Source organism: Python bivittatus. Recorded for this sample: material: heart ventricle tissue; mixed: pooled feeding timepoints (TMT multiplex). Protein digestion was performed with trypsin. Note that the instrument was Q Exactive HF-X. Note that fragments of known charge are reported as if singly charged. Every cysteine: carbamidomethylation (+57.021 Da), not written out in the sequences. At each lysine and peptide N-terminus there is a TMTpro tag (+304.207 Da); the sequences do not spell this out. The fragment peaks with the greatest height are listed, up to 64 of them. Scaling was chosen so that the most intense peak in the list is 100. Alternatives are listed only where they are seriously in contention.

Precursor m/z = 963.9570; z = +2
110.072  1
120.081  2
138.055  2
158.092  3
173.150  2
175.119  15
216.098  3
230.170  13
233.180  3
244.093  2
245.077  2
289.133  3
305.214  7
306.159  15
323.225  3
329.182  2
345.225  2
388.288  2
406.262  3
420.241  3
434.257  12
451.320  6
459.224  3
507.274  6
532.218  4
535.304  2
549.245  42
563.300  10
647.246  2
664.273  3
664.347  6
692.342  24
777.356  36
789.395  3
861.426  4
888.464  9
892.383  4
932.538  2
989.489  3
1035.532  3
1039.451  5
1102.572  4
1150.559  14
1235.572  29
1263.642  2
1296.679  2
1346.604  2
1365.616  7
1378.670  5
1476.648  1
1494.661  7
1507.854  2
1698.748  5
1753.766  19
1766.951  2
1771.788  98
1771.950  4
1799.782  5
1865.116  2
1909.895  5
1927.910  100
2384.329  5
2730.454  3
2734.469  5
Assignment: EEEPVFDIDNEMR 0.99
Precursor mass error: -0.4 ppm
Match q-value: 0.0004
Protein match: Titin (TTN, A0A9F5I8Y1)
Location: 25473-25485
Taxon: Python bivittatus
Order not shown by the fragments: N10-E11
Peak identities: 175.119 is y1+, 306.159 is y2+, 549.245 is y4+, 664.273 is y5+, 777.356 is y6+, 892.383 is y7+, 1039.451 is y8+, 1235.572 is y10+, 434.257 is b1+, 563.300 is b2+, 692.342 is b3+, 789.395 is b4+, 888.464 is b5+, 1035.532 is b6+, 1150.559 is b7+, 1263.642 is b8+, 1378.670 is b9+, 158.092 is y1-NH3+, 289.133 is y2-NH3+, 532.218 is y4-NH3+, 647.246 is y5-NH3+, 1346.604 is y11-H2O+, 406.262 is a1+, 535.304 is a2+, 664.347 is a3+, 216.098 is int(NE-CO), 244.093 is int(NE), 459.224 is int(PVFD), 120.081 is immonium F, 305.214 is cleaved tag